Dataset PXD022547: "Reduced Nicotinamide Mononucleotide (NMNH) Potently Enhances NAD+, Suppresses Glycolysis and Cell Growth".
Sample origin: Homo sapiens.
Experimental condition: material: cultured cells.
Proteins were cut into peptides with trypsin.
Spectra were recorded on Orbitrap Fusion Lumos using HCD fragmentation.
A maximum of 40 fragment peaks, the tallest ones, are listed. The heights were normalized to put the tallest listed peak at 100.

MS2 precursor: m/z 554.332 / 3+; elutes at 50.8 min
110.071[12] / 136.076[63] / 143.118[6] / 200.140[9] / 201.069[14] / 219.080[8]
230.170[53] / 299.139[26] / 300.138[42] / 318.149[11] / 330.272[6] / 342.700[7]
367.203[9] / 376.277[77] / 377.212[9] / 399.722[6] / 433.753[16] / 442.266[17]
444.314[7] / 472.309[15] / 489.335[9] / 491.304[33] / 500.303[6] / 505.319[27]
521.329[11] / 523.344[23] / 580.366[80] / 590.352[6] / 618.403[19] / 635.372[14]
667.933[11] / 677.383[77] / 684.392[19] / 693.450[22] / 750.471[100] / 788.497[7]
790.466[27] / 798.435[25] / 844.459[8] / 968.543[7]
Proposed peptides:
- YYK[TMT6plex]NIGLGFK[TMT6plex]	0.99
Chemical formula: C75[13C]8H127N15[15N]2O18; Theoretical neutral mass: 1659.9754 Da; Bonds covered: 8 of 9; Protein: Small ribosomal subunit protein uS17 (RPS11, P62280); Order not fixed by the main ion series: none
Fragment assignments: [(136.076, "imm. Y"), (230.170, "cleaved tag"), (299.139, "a2"), (342.700, "b3²⁺"), (376.277, "y1"), (399.722, "b4²⁺"), (444.314, "K[TMT6plex]N-CO internal"), (472.309, "K[TMT6plex]N internal"), (521.329, "YK[TMT6plex] internal"), (523.344, "y2"), (580.366, "y3"), (635.372, "YK[TMT6plex]N internal"), (667.933, "y8²⁺"), (684.392, "b3"), (693.450, "y4"), (750.471, "y5"), (798.435, "b4"), (968.543, "b6")]